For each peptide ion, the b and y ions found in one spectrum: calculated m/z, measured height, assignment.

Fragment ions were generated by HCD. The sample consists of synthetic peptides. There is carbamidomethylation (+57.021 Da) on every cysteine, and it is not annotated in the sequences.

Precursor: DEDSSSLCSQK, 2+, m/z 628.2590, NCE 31
147.113 999 y1
245.077 127 b2
275.171 26 y2
362.203 38 y3
405.195 58 y7^2
506.224 52 y9^2
522.234 50 y4
635.318 27 y5
722.350 52 y6
809.382 101 y7
896.414 47 y8
1011.441 122 y9

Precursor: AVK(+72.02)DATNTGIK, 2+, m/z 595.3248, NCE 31
147.113 148 y1
171.113 353 b2
260.197 25 y2
266.658 1 y5^2
317.218 105 y3
371.229 235 b3
418.266 95 y4
437.219 1 b8^2
486.256 49 b4
510.272 503 y9^2
522.272 4 b10^2
532.309 117 y5
557.293 10 b5
559.806 78 y10^2
633.357 237 y6
658.341 18 b6
704.394 444 y7
772.384 7 b7
819.421 999 y8
873.431 35 b8
1019.537 714 y9
1043.537 8 b10
1118.605 5 y10

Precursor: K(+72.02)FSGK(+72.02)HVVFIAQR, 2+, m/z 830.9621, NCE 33
175.119 574 y1
303.178 116 y2
348.192 277 b2
374.215 404 y3
435.224 277 b3
485.285 180 y8^2
487.299 210 y4
492.245 129 b4
585.343 40 y9^2
613.854 54 y10^2
634.367 578 y5
657.370 287 y11^2
692.361 112 b5
730.904 131 y12^2
733.436 957 y6
829.420 366 b6
832.504 731 y7
928.489 227 b7
969.563 999 y8
1027.557 191 b8
1169.679 165 y9
1174.625 86 b9
1226.700 304 y10
1287.710 100 b10
1313.732 604 y11
1460.801 95 y12

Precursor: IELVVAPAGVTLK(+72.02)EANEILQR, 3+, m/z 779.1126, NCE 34
175.119 388 y1
243.134 999 b2
303.178 236 y2
356.218 589 b3
416.262 342 y3
422.238 27 y7^2
455.286 168 b4
529.346 221 y4
554.355 65 b5
586.817 41 y9^2
625.392 85 b6
658.388 129 y5
772.431 338 y6
843.468 575 y7
850.503 49 b9
855.973 117 y15^2
949.572 28 b10
972.511 821 y8
1172.627 675 y9
1285.711 278 y10
1386.759 482 y11
1485.827 48 y12
1542.849 114 y13
1613.886 50 y14
1710.938 98 y15

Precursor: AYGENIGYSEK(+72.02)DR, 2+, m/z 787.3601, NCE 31
175.119 377 y1
235.108 218 b2
290.146 48 y2
292.129 122 b3
421.172 46 b4
435.204 2 y6^2
490.262 105 y3
520.256 5 y8^2
535.215 62 b5
619.305 77 y4
648.299 82 b6
705.320 3 b7
706.337 232 y5
869.400 113 y6
926.421 999 y7
1039.505 201 y8
1153.548 173 y9
1282.591 28 y10
1339.612 134 y11

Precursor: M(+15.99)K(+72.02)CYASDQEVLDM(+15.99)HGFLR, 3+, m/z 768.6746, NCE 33
175.119 475 y1
288.203 193 y2
315.180 130 y5^2
348.159 907 b2
388.697 164 y6^2
435.271 181 y3
446.211 138 y7^2
492.293 999 y4
502.753 241 y8^2
536.707 551 b8^2
552.287 145 y9^2
616.808 40 y10^2
629.352 634 y5
680.838 104 y11^2
738.351 157 y12^2
776.387 580 y6
781.867 319 y13^2
817.386 213 y14^2
891.414 811 y7
898.917 236 y15^2
1004.498 991 y8
1103.567 502 y9
1232.609 293 y10
1360.668 79 y11
1475.695 75 y12
1562.727 116 y13
1633.764 49 y14

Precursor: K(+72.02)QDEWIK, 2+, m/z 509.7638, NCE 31
147.113 999 y1
260.197 148 y2
329.182 226 b2
436.711 49 b6^2
444.209 130 b3
446.276 159 y3
573.251 191 b4
575.319 114 y4
690.346 519 y5
759.331 99 b5
818.404 283 y6
872.415 139 b6